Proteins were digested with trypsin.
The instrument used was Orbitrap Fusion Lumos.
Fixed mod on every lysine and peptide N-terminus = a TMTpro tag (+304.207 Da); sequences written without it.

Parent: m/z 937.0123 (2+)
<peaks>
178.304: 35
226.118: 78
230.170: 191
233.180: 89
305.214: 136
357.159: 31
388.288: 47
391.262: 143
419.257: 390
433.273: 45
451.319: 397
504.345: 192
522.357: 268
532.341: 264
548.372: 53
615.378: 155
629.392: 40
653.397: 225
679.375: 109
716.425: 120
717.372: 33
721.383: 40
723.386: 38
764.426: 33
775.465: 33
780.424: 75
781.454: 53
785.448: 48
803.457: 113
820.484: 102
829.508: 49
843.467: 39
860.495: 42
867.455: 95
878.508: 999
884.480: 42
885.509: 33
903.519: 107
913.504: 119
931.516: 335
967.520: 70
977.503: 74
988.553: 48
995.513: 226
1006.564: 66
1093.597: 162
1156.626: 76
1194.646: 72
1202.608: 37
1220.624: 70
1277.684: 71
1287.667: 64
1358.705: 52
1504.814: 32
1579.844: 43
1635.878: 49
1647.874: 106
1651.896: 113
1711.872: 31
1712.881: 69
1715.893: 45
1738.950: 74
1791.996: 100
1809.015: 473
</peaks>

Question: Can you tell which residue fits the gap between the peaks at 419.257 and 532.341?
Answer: Gap: 113.084 | Match: leucine or isoleucine (L/I) | Residue mass: 113.084

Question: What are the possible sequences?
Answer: NLM[Oxidation]TSQPQMAK
Confidence: 0.99

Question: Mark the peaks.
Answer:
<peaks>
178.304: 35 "?"
226.118: 78 "int. QP"
230.170: 191 "?"
233.180: 89 "?"
305.214: 136 "whole tag"
357.159: 31 "int. PQM"
388.288: 47 "?"
391.262: 143 "a1+"
419.257: 390 "b1+"
433.273: 45 "?"
451.319: 397 "y1+"
504.345: 192 "a2+"
522.357: 268 "y2+"
532.341: 264 "b2+"
548.372: 53 "?"
615.378: 155 "b3-CH4SO+"
629.392: 40 "?"
653.397: 225 "y3+"
679.375: 109 "b3+"
716.425: 120 "b4-CH4SO+"
717.372: 33 "?"
721.383: 40 "?"
723.386: 38 "?"
764.426: 33 "y4-NH3+"
775.465: 33 "?"
780.424: 75 "b4+"
781.454: 53 "y4+"
785.448: 48 "?"
803.457: 113 "b5-CH4SO+"
820.484: 102 "?"
829.508: 49 "?"
843.467: 39 "?"
860.495: 42 "?"
867.455: 95 "b5+"
878.508: 999 "y5+"
884.480: 42 "?"
885.509: 33 "?"
903.519: 107 "?"
913.504: 119 "?"
931.516: 335 "b6-CH4SO+"
967.520: 70 "a6+"
977.503: 74 "b6-H2O+"
988.553: 48 "?"
995.513: 226 "b6+"
1006.564: 66 "y6+"
1093.597: 162 "y7+"
1156.626: 76 "b8-CH4SO+"
1194.646: 72 "y8+"
1202.608: 37 "b8-H2O+"
1220.624: 70 "b8+"
1277.684: 71 "y9-CH4SO+"
1287.667: 64 "b9-CH4SO+"
1358.705: 52 "b10-CH4SO+"
1504.814: 32 "?"
1579.844: 43 "?"
1635.878: 49 "?"
1647.874: 106 "?"
1651.896: 113 "?"
1711.872: 31 "?"
1712.881: 69 "?"
1715.893: 45 "?"
1738.950: 74 "?"
1791.996: 100 "?"
1809.015: 473 "?"
</peaks>

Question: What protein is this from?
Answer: Plakophilin-1 (Pkp1, P97350), residues 647 to 657.

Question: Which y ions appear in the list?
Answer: y1, y2, y3, y4, y5, y6, y7 and y8.

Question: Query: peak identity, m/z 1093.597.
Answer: Identity of m/z 1093.597: y7+ - the last 7 residues (SQPQMAK), charge 1+.